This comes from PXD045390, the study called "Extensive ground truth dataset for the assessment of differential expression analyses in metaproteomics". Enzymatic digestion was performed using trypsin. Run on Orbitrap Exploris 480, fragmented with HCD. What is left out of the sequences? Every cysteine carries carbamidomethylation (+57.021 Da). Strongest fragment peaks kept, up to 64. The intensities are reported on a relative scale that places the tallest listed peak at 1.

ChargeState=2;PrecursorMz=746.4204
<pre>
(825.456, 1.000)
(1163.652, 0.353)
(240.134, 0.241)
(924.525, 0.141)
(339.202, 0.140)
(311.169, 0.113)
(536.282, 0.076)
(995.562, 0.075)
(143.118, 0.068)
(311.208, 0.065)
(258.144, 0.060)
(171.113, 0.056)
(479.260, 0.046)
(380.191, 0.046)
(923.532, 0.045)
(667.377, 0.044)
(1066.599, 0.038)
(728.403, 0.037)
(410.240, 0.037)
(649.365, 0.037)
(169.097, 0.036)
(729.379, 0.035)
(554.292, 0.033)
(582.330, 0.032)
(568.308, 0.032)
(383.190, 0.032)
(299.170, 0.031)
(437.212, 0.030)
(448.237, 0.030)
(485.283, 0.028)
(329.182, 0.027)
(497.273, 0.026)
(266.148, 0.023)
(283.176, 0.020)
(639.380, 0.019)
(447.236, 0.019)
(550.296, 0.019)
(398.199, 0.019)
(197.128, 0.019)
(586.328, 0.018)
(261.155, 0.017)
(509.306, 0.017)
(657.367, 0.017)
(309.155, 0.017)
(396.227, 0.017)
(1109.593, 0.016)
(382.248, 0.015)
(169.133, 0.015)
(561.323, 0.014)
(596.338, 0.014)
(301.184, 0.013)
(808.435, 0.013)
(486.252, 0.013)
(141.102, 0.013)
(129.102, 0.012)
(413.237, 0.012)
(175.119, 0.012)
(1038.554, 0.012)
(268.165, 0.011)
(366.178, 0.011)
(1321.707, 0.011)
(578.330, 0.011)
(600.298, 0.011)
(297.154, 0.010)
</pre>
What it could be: {"GISAPAAVPAATPAAAR": "95%"}
Modifications: none
Molecular formula: C65H110N20O20
Theoretical neutral mass: 1490.8205 Da
Precursor mass error: +3.8 ppm
Intensity explained: 78%
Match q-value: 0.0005
Species: Rhizobium johnstonii
Precursor neutral mass: 1490.826 Da
Peak annotations: internal-AP-CO = 141.102; a(2)+ = 143.118; internal-AP = 169.097; internal-VP-CO = 169.133; b(2)+ = 171.113; y(1)+ = 175.119; internal-VP = 197.128; b(3)-H2O+ = 240.134; b(3)+ = 258.144; internal-AVP = 268.165; a(4)+ = 301.184; b(4)-H2O+ = 311.169; b(4)+ = 329.182; internal-PAAV = 339.202; b(6)-H2O+ = 479.260; y(5)+ = 485.283; b(6)+ = 497.273; b(7)-H2O+ = 550.296; b(7)+ = 568.308; y(13)++ = 582.330; y(6)+ = 586.328; a(8)+ = 639.380; b(8)-H2O+ = 649.365; y(7)+ = 657.367; b(8)+ = 667.377; y(8)+ = 728.403; y(9)-NH3+ = 808.435; y(9)+ = 825.456; y(10)+ = 924.525; y(11)+ = 995.562; y(12)+ = 1066.599; y(13)+ = 1163.652